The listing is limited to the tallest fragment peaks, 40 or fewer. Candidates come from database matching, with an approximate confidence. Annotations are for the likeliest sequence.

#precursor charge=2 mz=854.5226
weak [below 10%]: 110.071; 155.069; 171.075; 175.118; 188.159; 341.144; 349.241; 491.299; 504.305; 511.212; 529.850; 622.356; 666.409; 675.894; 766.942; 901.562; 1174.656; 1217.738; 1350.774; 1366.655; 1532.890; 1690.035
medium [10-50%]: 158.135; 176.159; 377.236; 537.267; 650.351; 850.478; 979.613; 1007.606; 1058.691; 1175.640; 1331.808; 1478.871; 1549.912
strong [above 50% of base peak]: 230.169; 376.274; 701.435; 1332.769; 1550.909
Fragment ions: 376.274 = y1 +K(tmt), 491.299 = y2 +D, 701.435 = y4 +PI, 1058.691 = y5 +K(tmt), 529.850 = y5++, 1331.808 = y7 +C(cam)I, 666.409 = y7++, 377.236 = b1 +(tmt)-F, 537.267 = b2 +C(cam), 650.351 = b3 +I, 1007.606 = b4 +K(tmt), 504.305 = b4++, 1217.738 = b6 +PI, 1332.769 = b7 +D, 349.241 = a1, 622.356 = a3, 979.613 = a4, 230.169 = cleaved tag
Top candidate: (tmt)-FC(cam)IK(tmt)PIDK(tmt)
Est. probability: 99%
PTMs: a TMT 6/10/11-plex tag on the N-terminus, carbamidomethylation on C2, a TMT 6/10/11-plex tag on K4 and a TMT 6/10/11-plex tag on K8
Chemical formula: C71[13C]12H137N14[15N]3O18S
Monoisotopic mass: 1707.0362 Da
Error: -3.2 ppm
Cleavages seen: 6 of 7
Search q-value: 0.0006
Protein match: FERM domain-containing protein (NEMVEDRAFT_v1g247943, A7SXF9)
Order taken from the database: P5-I6

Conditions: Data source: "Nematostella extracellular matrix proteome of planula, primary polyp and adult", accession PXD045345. Material from Nematostella vectensis was analysed. Digestion enzyme: trypsin. Mass spectrometer: Q Exactive.